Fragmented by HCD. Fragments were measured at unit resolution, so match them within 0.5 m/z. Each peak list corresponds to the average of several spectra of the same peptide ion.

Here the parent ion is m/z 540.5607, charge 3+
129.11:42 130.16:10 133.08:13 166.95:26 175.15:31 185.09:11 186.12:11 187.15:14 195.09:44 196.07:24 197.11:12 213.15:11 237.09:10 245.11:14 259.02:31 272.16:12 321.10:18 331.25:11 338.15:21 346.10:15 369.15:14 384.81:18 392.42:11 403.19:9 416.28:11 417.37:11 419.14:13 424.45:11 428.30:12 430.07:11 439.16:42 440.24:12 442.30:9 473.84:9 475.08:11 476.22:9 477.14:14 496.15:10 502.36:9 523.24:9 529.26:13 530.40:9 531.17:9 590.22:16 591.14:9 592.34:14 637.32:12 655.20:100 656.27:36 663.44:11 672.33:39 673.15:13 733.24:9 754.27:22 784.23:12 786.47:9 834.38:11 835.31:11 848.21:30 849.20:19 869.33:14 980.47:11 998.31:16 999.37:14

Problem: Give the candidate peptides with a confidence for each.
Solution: EM(ox)C(cam)GKEDVDTTYR (0.99)

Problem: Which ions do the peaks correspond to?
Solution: y1 at 175.15, b2-H2O at 259.02, y2-NH3 at 321.10, y2 at 338.15, y3 at 439.16, y3 M+1 at 440.24, y4-NH3 at 523.24, y10^2 at 592.34, y5 at 655.20, y5 M+1 at 656.27, y11^2 at 672.33, b6-H2O at 733.24, y6 at 754.27, b7-H2O at 848.21, b7-H2O M+1 at 849.20, y7 at 869.33, y8 at 998.31

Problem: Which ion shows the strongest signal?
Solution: Assignment for m/z 655.20: y5, i.e. the last 5 residues (DTTYR), charge 1+.

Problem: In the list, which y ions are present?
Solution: y1, y2, y3, y5, y6, y7, y8, y10 and y11.

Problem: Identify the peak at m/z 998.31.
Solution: At m/z 998.31: y8, corresponding to the last 8 residues (EDVDTTYR), charge 1+.